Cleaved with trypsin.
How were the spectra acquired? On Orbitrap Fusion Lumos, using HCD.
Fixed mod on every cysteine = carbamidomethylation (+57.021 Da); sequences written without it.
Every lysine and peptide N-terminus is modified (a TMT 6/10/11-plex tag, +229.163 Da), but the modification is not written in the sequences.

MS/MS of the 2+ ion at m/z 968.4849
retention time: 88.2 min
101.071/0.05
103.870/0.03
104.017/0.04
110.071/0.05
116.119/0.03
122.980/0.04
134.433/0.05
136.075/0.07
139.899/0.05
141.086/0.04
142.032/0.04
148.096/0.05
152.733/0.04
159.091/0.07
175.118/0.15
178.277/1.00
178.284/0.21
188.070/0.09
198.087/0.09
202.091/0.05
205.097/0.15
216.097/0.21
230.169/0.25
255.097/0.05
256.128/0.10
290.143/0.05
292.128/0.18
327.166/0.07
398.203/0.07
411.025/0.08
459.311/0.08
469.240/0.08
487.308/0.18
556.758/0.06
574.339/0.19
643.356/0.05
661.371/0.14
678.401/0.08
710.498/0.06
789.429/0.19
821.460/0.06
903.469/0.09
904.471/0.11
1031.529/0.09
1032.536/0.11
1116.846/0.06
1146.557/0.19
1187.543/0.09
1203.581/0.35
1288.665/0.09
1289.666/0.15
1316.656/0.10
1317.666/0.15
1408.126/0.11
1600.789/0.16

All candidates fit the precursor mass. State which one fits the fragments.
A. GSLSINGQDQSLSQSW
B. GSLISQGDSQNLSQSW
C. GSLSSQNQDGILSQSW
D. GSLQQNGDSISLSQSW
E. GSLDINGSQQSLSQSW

Answer: C

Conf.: near certain, 99%
Fragment matches:
mz,ion
205.097,y1
292.128,y2
487.308,b3
574.339,b4
661.371,b5
789.429,b6
903.469,b7
1031.529,b8
1146.557,b9
1203.581,b10
1316.656,b11
643.356,b5-H2O
459.311,a3
1288.665,a11
101.071,immonium Q
159.091,immonium W
230.169,intact tag
1032.536,b8 isotope
1317.666,b11 isotope